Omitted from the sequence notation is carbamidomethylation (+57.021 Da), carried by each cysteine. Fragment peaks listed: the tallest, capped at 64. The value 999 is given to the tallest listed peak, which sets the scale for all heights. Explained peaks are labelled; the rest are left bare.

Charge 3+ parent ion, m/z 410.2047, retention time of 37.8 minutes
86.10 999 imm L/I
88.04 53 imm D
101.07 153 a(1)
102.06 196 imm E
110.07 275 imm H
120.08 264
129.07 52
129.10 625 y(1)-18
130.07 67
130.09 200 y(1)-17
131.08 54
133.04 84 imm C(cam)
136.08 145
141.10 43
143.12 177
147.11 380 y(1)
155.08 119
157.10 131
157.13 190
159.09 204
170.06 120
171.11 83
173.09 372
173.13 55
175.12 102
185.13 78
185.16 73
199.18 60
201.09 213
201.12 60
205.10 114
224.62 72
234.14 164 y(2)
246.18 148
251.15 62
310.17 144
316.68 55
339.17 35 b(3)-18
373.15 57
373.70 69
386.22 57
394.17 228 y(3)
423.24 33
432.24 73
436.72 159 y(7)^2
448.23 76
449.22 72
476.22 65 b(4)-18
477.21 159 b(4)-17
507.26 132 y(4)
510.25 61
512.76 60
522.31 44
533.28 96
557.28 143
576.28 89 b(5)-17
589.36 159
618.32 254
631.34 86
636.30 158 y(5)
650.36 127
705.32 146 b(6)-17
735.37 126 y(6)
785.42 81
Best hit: QDIHVEICSK, firm, 99%
PTMs: only the fixed ones; Chemical formula: C51H85N15O18S; Error: +0.4 ppm; Cleavages seen: 7 of 9; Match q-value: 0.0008; Measured neutral mass: 1227.592 Da; Order taken from the database: Q1-I3

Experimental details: The proteins were cleaved with trypsin.